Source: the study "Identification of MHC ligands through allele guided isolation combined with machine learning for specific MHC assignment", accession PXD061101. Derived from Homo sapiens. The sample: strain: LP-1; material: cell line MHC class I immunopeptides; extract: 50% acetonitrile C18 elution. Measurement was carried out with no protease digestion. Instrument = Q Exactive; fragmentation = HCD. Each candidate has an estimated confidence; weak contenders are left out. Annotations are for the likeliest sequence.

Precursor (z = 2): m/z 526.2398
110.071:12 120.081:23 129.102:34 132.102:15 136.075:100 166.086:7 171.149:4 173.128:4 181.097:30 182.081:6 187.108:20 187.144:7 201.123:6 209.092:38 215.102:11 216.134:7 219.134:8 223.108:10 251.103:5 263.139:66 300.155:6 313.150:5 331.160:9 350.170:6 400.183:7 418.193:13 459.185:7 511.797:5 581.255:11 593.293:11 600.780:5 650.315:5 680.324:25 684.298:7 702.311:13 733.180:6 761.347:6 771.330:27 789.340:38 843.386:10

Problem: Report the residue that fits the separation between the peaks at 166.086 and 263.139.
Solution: The difference is 97.053, which corresponds to proline (P), residue mass 97.053.

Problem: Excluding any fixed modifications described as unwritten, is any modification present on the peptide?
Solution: The answer is yes: cyclisation to pyroglutamate on the N-terminus.

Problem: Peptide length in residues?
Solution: 9 residues.

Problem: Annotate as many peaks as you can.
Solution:
120.081  immonium F
136.075  immonium Y
166.086  y1
181.097  a2
209.092  b2
216.134  int(SK)
223.108  int(YS-CO)
251.103  int(YS)
263.139  y2
313.150  int(SKD-H2O)
331.160  int(SKD)
350.170  y3
418.193  int(SKDS)
459.185  b4
593.293  y5
680.324  y6
684.298  b6-H2O
702.311  b6
761.347  a7
771.330  b7-H2O
789.340  b7
843.386  y7

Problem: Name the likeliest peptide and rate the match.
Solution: (pyro)-QPYSKDSPF, probability 99%

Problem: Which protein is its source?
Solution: DNA repair protein XRCC1 (XRCC1, P18887), residues 134 to 142.